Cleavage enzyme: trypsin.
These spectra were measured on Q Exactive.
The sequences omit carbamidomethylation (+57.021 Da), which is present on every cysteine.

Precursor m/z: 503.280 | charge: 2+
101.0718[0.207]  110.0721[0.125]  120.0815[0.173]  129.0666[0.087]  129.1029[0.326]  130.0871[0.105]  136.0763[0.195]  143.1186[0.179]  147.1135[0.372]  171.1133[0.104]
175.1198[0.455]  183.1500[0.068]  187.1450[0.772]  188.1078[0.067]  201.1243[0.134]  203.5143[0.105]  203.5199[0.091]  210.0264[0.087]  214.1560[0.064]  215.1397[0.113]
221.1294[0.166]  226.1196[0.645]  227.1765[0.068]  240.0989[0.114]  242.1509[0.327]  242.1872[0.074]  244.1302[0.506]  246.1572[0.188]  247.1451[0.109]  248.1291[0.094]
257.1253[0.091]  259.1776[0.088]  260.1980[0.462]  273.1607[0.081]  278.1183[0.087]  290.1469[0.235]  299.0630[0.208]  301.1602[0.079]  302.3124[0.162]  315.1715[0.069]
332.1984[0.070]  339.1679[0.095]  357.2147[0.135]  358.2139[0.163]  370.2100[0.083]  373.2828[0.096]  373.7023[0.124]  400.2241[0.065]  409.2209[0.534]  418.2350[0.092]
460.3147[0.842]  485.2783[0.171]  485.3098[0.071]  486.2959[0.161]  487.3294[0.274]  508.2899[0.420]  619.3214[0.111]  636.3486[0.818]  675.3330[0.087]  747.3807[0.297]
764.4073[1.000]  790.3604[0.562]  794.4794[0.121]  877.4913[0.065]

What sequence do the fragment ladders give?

In neutral form, the 2+ precursor at m/z 503.280 has a mass of 1004.545 Da.

y ions read from the C-terminal end; the starting point is water plus a proton (19.018):
y1 175.1198: +156.1020 = R
y2 246.1572: +71.0374 = A
y3 409.2209: +163.0637 = Y
y4 508.2899: +99.0690 = V
y5 636.3486: +128.0587 = Q
y6 764.4073: +128.0587 = Q
y7 877.4913: +113.0840 = L/I
Last y ion to whole peptide (MH+): 128.06 = possibly Q, or A + G

The b ions, taken from the N-terminus, build up from a proton (1.007):
b? 129.0666: +128.0593 = possibly Q, or A + G
b? 242.1509: +113.0843 = L/I
b? 370.2100: +128.0591 = Q

Together the steps give <gap 128.0593>LQQVYAR, with each open stretch written as its mass. I and L are not distinguished.

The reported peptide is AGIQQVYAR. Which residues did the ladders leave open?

128.0593 Da is AG, whose residues add up to 128.059.
Peptide mass: 1004.540 Da (calculated).

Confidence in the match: 0.99
Peak labels: 101.0718 (a2); 129.0666 (b2); 136.0763 (imm Y); 175.1198 (y1); 214.1560 (a3); 242.1509 (b3); 246.1572 (y2); 370.2100 (b4); 409.2209 (y3); 508.2899 (y4); 619.3214 (y5-17); 636.3486 (y5); 747.3807 (y6-17); 764.4073 (y6); 877.4913 (y7)